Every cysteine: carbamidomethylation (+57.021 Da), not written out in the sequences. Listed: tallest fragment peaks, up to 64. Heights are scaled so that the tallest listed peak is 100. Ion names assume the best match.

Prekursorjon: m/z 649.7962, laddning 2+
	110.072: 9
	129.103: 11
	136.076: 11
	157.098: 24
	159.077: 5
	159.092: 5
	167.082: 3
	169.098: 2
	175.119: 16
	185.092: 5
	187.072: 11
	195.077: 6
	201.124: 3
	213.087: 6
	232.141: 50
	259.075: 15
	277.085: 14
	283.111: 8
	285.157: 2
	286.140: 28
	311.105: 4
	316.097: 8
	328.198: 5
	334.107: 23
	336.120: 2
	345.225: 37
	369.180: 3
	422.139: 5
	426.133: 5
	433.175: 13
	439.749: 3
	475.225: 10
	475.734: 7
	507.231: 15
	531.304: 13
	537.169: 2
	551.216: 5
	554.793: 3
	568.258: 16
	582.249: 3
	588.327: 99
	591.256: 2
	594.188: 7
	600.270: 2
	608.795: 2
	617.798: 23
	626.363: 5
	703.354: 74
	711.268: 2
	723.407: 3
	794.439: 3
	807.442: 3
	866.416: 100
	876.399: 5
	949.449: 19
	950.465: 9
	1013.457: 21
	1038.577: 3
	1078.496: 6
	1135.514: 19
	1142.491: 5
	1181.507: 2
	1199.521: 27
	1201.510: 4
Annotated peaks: 175.119 -> y1 +R, 232.141 -> y2 +G, 345.225 -> y3 +L, 531.304 -> y4 +W, 588.327 -> y5 +G, 703.354 -> y6 +D, 866.416 -> y7 +Y, 1013.457 -> y8 +M[Oxidation], 507.231 -> y8 2+, 1142.491 -> y9 +E, 1199.521 -> y10 +G, 600.270 -> y10 2+, 157.098 -> b2 +VG, 286.140 -> b3 +E, 433.175 -> b4 +M[Oxidation], 711.268 -> b6 +YD, 328.198 -> y3-NH3, 949.449 -> y8-CH4SO, 1078.496 -> y9-CH4SO, 1135.514 -> y10-CH4SO, 1181.507 -> y10-H2O, 591.256 -> y10-H2O 2+, 369.180 -> b4-CH4SO, 129.103 -> a2, 617.798 -> parent-CH4SO 2+, 159.077 -> int(GE-CO), 187.072 -> int(GE), 259.075 -> int(EM[Oxidation]-H2O), 277.085 -> int(EM[Oxidation]), 283.111 -> int(M[Oxidation]Y-CO), 311.105 -> int(M[Oxidation]Y), 316.097 -> int(GEM[Oxidation]-H2O), 334.107 -> int(GEM[Oxidation]), 336.120 -> int(YDG), 426.133 -> int(M[Oxidation]YD), 136.076 -> immonium Y, 159.092 -> immonium W
Candidate: VGEM[Oxidation]YDGWLGR
Confidence: almost certain, 99%
Modifications: oxidation on M4 | Theoretical neutral mass: 1297.5761 Da | Mass error: +1.3 ppm | Backbone bonds with an ion: 10 of 10 | Observed mass: 1297.578 Da

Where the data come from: The sample was sourced from Homo sapiens. The fragmentation method was HCD.